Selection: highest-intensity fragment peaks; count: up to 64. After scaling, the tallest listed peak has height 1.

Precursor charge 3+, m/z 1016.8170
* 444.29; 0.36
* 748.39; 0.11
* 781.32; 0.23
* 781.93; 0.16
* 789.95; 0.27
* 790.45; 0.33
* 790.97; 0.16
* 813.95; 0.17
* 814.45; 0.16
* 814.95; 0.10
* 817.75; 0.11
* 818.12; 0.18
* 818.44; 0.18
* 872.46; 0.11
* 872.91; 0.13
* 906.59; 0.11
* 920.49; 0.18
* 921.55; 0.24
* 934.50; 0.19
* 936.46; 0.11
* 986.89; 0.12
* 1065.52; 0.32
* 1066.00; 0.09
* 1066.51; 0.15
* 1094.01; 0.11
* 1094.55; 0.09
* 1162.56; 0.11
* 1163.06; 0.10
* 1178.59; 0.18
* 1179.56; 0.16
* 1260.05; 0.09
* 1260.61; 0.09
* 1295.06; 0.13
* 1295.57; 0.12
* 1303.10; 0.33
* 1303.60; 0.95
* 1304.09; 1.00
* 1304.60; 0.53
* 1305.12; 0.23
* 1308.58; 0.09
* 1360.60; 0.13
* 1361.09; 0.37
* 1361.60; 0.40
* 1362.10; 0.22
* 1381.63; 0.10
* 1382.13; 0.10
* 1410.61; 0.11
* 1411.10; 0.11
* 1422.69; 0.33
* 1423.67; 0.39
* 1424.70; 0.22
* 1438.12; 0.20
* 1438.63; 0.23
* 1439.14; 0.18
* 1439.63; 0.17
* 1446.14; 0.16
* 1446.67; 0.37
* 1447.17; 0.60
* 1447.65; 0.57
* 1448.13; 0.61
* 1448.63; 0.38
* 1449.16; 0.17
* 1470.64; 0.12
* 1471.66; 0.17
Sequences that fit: {"(+229.16)-VDSGC(+57.02)WMLYERPNYQGHQYFLR": "near certain, 99%"}
Mods: a TMT 6/10/11-plex tag on the N-terminus and carbamidomethylation on C5 | Mass error: -2.7 ppm | Matched intensity: 23% | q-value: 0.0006 | Observed mass: 3047.429 Da | Stretches of unproven order: G4-C5, Y9-E10, P12-Q15, G16-L21
Peak identities: b2 = 444.29, b5 = 748.39, y12²⁺ = 789.95, b11²⁺ = 813.95, y7 = 920.49, b6 = 934.50, b7 = 1065.52, b8 = 1178.59, b8 M+1 = 1179.56, y19²⁺ = 1260.05, y20²⁺ = 1303.10, y10-NH3 = 1308.58, y21²⁺ = 1361.09, y11 = 1422.69, b21²⁺ = 1438.12, b10 = 1470.64

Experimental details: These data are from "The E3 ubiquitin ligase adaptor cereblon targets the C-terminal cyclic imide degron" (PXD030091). The study covers Homo sapiens and Bos taurus. Recorded for this sample: material: eye lens; extract: tryptic peptides, high-pH reversed-phase fraction; fraction: 4. The digesting enzyme was trypsin. Instrument: Orbitrap Fusion Lumos, CID. Fragments were measured at unit resolution, so match them within 0.5 m/z.